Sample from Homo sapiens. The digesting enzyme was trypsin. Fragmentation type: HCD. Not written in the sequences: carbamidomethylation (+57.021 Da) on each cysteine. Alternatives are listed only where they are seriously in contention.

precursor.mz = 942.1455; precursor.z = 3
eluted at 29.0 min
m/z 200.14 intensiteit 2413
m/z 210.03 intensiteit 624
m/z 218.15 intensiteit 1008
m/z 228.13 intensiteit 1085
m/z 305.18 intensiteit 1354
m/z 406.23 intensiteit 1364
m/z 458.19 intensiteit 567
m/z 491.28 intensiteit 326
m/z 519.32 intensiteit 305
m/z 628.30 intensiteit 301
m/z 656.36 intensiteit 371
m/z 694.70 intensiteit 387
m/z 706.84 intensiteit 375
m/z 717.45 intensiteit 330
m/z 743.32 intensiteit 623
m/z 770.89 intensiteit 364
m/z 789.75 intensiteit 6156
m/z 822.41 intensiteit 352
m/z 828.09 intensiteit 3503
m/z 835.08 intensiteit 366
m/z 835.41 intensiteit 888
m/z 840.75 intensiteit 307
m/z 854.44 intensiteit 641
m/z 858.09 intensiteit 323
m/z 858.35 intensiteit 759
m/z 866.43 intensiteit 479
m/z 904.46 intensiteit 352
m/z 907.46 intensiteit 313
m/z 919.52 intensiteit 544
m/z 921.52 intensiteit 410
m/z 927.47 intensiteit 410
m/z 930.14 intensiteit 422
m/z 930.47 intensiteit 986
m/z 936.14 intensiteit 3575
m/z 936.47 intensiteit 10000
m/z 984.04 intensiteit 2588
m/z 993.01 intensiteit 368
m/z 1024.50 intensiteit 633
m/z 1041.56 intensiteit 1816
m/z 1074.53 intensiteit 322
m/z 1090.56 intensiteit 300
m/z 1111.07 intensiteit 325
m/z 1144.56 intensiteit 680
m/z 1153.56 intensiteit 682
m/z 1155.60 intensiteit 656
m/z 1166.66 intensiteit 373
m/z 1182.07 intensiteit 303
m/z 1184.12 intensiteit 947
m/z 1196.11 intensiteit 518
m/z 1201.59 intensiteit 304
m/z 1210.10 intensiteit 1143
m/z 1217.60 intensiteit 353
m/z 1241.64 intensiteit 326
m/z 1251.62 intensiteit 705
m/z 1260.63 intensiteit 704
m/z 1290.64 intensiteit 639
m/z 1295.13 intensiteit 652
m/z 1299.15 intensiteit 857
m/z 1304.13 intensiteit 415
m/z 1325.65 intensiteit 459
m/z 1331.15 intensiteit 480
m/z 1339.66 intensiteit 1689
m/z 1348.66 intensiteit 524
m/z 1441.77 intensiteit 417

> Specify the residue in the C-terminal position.
K (lysine).

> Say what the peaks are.
200.14 -> a_2+ | 218.15 -> y_2+ | 228.13 -> b_2+ | 305.18 -> y_3+ | 406.23 -> y_4+ | 458.19 -> b_4+ | 519.32 -> y_5+ | 628.30 -> b_6+ | 706.84 -> b_12++ | 743.32 -> b_7+ | 770.89 -> b_13++ | 828.09 -> y_22+++ | 835.41 -> b_14++ | 858.35 -> b_8+ | 866.43 -> y_23+++ | 919.52 -> y_16++ | 936.14 -> prec-H2O+++ | 936.47 -> prec-NH3+++ | 984.04 -> y_17++ | 1041.56 -> y_18++ | 1074.53 -> b_18++ | 1090.56 -> y_19-NH3++ | 1144.56 -> b_20-H2O++ | 1153.56 -> b_20++ | 1155.60 -> y_11+ | 1184.12 -> y_21++ | 1201.59 -> b_21-NH3++ | 1210.10 -> b_21++ | 1241.64 -> y_22++ | 1251.62 -> b_22-H2O++ | 1260.63 -> b_22++ | 1290.64 -> y_23-NH3++ | 1295.13 -> b_23-H2O++ | 1299.15 -> y_23++ | 1304.13 -> b_23++ | 1331.15 -> b_24-NH3++ | 1339.66 -> b_24++

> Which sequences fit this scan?
NLDDGIDDERLRKEFSPFGTITSAK (99%)